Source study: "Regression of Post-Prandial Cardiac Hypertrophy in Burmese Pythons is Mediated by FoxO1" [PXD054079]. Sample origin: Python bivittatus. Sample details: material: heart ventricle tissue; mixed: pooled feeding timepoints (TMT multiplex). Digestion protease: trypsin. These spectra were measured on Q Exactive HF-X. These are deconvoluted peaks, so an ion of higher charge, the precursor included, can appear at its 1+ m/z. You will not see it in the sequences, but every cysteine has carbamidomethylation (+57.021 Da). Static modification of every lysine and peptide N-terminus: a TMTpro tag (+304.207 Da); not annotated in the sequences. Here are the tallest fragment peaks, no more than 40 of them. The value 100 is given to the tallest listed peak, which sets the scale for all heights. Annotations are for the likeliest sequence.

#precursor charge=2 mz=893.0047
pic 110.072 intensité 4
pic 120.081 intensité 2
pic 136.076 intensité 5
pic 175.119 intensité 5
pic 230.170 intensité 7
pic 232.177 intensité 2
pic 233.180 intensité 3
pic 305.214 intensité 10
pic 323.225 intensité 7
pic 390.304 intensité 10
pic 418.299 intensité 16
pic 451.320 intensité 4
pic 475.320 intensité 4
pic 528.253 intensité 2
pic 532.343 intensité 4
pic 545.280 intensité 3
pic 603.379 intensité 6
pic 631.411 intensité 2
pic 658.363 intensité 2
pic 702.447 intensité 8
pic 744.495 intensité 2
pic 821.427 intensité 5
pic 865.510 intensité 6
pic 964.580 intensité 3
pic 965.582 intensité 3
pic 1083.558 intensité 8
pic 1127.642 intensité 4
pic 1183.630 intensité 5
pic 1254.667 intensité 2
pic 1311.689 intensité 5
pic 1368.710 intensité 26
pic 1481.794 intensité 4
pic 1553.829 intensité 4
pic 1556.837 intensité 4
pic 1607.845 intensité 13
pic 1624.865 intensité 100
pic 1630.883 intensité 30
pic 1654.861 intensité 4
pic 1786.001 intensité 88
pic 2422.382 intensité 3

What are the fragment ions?
175.119,y1+
545.280,y5+
658.363,y6+
821.427,y7+
1083.558,y9+
418.299,b1+
475.320,b2+
532.343,b3+
603.379,b4+
702.447,b5+
865.510,b6+
964.580,b7+
1127.642,b8+
528.253,y5-NH3+
390.304,a1+
136.076,imm. Y
305.214,intact tag
965.582,b7+ isotope

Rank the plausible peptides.
IGGAVYVYINQAGR - 0.99

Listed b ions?
b1, b2, b3, b4, b5, b6, b7 and b8.

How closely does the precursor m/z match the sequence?
The calculated m/z is 893.0026, so the error is +2.4 ppm.